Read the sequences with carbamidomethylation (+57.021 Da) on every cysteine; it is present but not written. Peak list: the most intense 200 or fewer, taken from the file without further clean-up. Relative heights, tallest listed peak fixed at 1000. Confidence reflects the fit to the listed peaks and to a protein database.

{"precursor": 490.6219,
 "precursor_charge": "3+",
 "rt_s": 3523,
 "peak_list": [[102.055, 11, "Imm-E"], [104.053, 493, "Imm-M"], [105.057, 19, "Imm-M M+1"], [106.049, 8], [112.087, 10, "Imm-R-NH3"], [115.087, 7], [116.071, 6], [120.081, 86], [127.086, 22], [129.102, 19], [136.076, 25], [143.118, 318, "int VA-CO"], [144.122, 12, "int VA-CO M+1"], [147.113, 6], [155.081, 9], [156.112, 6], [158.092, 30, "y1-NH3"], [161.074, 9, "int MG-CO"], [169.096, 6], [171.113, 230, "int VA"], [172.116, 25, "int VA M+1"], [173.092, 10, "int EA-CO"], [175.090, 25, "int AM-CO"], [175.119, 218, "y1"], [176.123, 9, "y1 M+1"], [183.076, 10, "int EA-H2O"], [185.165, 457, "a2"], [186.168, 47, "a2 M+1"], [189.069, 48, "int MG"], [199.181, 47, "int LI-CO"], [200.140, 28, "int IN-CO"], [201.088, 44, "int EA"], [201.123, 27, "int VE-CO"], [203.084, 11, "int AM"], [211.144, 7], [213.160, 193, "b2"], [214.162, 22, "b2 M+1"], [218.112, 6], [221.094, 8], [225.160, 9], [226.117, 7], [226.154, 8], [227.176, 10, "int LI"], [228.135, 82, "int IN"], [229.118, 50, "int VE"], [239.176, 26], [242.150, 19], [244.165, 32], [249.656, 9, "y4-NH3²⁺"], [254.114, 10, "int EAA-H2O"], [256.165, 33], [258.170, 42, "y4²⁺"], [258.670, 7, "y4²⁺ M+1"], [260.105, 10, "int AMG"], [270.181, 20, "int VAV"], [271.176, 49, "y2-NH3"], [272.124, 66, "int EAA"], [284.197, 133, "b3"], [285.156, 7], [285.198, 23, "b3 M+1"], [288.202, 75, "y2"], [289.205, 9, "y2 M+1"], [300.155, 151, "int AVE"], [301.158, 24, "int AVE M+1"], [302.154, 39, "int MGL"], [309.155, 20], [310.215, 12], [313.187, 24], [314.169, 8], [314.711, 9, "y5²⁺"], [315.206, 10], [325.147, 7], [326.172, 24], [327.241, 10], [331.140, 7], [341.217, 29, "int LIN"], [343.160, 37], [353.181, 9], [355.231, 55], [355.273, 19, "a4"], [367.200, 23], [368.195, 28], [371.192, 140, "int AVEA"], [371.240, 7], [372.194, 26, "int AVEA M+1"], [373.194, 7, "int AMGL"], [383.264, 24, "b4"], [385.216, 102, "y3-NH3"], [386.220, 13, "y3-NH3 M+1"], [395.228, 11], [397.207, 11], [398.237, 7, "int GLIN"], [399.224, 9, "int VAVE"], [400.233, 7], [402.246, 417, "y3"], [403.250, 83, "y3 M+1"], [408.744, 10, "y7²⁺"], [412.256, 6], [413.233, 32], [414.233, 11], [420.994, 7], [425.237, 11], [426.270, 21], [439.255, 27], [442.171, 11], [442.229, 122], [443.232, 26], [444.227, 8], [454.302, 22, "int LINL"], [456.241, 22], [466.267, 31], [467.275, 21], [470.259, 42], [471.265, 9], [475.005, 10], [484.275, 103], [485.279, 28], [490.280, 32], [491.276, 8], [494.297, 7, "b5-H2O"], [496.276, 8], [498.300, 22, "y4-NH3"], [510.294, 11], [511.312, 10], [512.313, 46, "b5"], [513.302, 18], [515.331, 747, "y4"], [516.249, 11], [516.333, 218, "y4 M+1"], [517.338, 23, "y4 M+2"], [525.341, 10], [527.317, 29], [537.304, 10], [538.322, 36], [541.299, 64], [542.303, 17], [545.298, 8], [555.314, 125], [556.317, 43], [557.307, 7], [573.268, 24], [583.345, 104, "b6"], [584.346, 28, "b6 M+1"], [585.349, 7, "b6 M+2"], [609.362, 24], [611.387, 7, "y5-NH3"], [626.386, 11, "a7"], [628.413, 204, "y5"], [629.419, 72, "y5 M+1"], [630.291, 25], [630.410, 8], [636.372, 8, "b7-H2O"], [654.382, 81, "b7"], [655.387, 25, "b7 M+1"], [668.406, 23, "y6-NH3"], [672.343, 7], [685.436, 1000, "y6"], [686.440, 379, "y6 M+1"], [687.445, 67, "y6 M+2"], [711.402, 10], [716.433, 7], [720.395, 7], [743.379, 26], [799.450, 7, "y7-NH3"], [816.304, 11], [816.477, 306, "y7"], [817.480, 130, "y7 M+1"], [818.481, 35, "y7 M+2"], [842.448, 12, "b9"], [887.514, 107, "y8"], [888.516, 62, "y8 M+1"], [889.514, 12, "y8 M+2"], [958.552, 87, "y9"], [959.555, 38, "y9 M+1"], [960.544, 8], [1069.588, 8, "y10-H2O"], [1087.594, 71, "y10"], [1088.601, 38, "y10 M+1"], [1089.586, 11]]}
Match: LVAVEAAMGLINLR
Estimated probability: 99%
Modifications: none; Mass error: +0.2 ppm; Intensity explained: 81%; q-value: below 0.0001; Organism: Frankia alni; Measured neutral mass: 1468.844 Da; Order taken from the database: L1-V2

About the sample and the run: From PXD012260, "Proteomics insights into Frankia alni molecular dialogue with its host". Taxon: Frankia alni ACN14a. Recorded for this sample: strain: ACN14a. Proteins were subjected to digestion with trypsin. Mass spectrometer: Q Exactive.